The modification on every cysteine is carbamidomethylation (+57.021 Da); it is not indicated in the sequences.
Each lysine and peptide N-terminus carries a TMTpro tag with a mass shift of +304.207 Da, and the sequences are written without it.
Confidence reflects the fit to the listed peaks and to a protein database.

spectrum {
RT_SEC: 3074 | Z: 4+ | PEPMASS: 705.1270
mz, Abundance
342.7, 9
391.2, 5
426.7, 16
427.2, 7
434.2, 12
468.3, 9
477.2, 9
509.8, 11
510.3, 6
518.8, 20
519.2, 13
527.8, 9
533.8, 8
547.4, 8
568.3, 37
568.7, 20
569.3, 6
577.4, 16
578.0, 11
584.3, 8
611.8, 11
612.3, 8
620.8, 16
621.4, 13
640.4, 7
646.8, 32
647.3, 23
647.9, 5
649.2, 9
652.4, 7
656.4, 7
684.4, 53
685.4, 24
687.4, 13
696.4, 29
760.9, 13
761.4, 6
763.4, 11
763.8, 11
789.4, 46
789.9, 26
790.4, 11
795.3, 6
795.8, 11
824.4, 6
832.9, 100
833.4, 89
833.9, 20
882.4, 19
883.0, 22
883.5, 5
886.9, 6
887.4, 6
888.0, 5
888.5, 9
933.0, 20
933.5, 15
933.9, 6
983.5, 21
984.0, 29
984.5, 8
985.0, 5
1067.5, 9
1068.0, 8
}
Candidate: ELHPATTVSGVEPEAGDDTKR - almost certain
Modifications: only the fixed ones
Molecular formula: C108[13C]14H199N29[15N]4O42
Monoisotopic mass: 2816.4801 Da
Share of listed intensity explained: 46%
Cleavages seen: 12 of 20
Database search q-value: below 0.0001
Protein: threonine ammonia-lyase (KY5_0977, A0A291Q3D2)
Organism: Streptomyces formicae
Fragment matches: 533.8 [y7++] | 646.8 [y9++] | 760.9 [y11++] | 789.4 [y12++] | 832.9 [y13++] | 882.4 [y14++] | 933.0 [y15++] | 984.0 [y16++] | 1067.5 [y18++] | 434.2 [b1] | 547.4 [b2] | 684.4 [b3] | 342.7 [b3++] | 391.2 [b4++] | 426.7 [b5++] | 477.2 [b6++] | 527.8 [b7++] | 577.4 [b8++] | 620.8 [b9++] | 649.2 [b10++] | 763.8 [b12++] | 640.4 [b10-H2O++] | 685.4 [b3 isotope]

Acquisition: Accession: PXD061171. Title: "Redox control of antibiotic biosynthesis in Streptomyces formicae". The biological source of the sample is Streptomyces formicae. Conditions of this sample: material: whole-cell biomass; medium: SFM agar; time: 5 days growth. Enzyme: trypsin. Instrument and fragmentation method: Orbitrap Eclipse, CID. Low-resolution MS/MS; allow 0.5 m/z on fragment masses.